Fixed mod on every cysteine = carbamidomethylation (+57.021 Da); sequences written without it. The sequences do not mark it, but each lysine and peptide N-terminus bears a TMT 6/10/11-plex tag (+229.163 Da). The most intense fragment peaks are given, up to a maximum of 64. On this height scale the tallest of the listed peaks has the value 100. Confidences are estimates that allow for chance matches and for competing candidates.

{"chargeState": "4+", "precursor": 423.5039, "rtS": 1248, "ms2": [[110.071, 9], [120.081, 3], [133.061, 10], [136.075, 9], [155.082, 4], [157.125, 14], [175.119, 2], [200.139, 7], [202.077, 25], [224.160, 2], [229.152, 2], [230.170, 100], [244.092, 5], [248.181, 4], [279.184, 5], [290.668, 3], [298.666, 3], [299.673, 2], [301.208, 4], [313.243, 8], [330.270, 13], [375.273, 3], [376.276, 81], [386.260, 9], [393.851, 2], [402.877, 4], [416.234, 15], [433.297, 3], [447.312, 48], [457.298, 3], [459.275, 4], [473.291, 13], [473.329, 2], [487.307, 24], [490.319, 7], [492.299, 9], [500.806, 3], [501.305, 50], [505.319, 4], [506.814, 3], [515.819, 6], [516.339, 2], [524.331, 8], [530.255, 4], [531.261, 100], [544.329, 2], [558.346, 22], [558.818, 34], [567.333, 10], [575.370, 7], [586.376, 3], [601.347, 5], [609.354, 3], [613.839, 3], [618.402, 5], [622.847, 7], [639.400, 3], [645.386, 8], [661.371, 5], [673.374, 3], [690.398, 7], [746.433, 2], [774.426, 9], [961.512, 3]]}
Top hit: AN(+0.98)DLKDQAK
Match confidence: very strong
Elemental formula: C65[13C]12H130N15[15N]3O23
Calculated monoisotopic mass: 1689.9870 Da
Explained intensity: 68%
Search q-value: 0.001
Measured neutral mass: 1689.986 Da
Residues whose order the peaks leave open: none
Labelled peaks: 224.160 [y2 2+] | 230.170 [tag ion] | 244.092 [DQ internal] | 301.208 [b1] | 376.276 [y1] | 416.234 [b2] | 447.312 [y2] | 473.291 [KD internal] | 492.299 [b5-H2O 2+] | 501.305 [b5 2+] | 515.819 [y5-NH3 2+] | 524.331 [y5 2+] | 531.261 [b3] | 558.346 [y3-NH3] | 558.818 [b6 2+] | 575.370 [y3] | 586.376 [DLK internal] | 601.347 [KDQ internal] | 613.839 [b7-H2O 2+] | 622.847 [b7 2+] | 673.374 [y4-NH3] | 690.398 [y4]

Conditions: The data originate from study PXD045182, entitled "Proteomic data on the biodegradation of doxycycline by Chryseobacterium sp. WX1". Sample species: Chryseobacterium sp. P567. Experimental condition: strain: WX1; material: cells; time: 24 h; medium: doxycycline degradation medium. Enzyme used for proteolysis: trypsin. MS/MS on Orbitrap Exploris 480, fragmentation by HCD.